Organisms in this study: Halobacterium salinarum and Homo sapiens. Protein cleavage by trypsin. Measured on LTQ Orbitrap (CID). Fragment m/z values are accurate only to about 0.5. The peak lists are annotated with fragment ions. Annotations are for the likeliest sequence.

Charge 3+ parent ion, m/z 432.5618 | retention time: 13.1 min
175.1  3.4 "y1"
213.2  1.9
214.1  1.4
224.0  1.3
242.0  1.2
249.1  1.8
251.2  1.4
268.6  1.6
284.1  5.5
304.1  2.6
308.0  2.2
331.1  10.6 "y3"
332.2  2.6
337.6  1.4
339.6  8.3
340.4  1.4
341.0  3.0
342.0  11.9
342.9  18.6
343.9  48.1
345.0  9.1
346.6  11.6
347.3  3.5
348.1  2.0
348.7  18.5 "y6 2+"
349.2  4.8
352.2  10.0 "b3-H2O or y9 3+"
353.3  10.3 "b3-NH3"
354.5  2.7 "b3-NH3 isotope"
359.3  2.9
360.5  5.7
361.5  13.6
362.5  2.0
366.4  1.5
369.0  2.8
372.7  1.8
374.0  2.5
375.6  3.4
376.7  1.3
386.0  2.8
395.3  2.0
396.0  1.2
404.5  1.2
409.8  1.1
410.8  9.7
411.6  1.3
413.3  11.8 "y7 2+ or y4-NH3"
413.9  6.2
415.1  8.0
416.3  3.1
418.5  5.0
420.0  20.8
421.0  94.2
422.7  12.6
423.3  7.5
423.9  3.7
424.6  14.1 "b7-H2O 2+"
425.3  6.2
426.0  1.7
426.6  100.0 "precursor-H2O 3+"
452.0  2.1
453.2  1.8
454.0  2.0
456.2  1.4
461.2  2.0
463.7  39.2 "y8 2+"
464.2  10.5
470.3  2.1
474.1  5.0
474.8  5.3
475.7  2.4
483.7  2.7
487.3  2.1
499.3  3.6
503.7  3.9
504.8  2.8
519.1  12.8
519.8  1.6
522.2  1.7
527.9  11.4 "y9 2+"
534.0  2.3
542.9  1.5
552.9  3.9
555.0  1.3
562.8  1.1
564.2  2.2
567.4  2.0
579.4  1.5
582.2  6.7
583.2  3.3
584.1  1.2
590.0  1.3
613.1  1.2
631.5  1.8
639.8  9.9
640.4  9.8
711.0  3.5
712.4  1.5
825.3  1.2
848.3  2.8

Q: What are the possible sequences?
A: QLQTEEHVGVR
Probability correct: 0.99

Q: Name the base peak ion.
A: m/z 426.6 is labelled precursor-H2O 3+, which refers to the whole peptide after loss of water.

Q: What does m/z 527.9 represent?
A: Ion y9 2+ is the peak at m/z 527.9: the last 9 residues (QTEEHVGVR), charge 2+.

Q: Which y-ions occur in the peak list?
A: y1, y3, y6, y8 and y9.

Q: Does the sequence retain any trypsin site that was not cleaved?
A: Count: 0.